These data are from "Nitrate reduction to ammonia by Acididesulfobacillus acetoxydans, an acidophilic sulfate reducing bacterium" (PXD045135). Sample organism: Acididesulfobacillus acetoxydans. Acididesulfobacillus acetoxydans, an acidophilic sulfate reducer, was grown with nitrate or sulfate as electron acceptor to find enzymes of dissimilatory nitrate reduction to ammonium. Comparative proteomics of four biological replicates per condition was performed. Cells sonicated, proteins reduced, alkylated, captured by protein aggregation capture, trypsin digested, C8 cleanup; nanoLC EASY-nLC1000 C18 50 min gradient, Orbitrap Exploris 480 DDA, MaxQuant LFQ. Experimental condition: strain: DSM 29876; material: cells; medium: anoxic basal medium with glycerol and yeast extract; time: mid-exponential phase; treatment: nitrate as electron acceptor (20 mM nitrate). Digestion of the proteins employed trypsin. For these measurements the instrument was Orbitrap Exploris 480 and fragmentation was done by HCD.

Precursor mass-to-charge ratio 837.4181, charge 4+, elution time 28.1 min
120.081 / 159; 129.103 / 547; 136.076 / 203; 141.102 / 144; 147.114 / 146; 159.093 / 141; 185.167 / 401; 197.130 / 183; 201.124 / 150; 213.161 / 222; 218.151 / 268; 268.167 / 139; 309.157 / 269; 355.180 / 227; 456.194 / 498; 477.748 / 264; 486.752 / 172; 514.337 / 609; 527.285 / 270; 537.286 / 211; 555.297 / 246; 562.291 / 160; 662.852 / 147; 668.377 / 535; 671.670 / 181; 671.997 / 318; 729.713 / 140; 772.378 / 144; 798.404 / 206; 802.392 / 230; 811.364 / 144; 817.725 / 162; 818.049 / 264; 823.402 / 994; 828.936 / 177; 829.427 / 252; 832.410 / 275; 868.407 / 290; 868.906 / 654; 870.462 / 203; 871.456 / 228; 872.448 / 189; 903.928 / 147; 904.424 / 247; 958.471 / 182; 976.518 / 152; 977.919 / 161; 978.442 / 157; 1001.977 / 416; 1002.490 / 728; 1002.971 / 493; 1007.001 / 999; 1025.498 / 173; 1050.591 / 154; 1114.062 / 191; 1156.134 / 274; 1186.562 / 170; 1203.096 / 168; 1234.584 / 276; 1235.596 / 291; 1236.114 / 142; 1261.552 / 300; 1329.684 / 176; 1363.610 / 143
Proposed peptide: ERQNPFVTVSSVPVAPLYTPEHSAGTDYER - 90%
Formula: C148H224N40O49; Precursor mass error: +5.0 ppm; Matched intensity: 17%; Backbone bonds with an ion: 8 of 29; Precursor neutral mass: 3345.643 Da; Stretches of unproven order: E1-F6, V9-V12, P13-V14, P16-T19, P20-S23, A24-R30
Interpreted peaks: F immonium (120.081); Y immonium (136.076); b8-H2O^2 (477.748); b8^2 (486.752); b9-H2O^2 (527.285); b6 (772.378); y7 (811.364); y15^2 (868.407); b7 (871.456); y16^2 (903.928); y16^2 M+1 (904.424); y18^2 (1001.977); y11 (1261.552)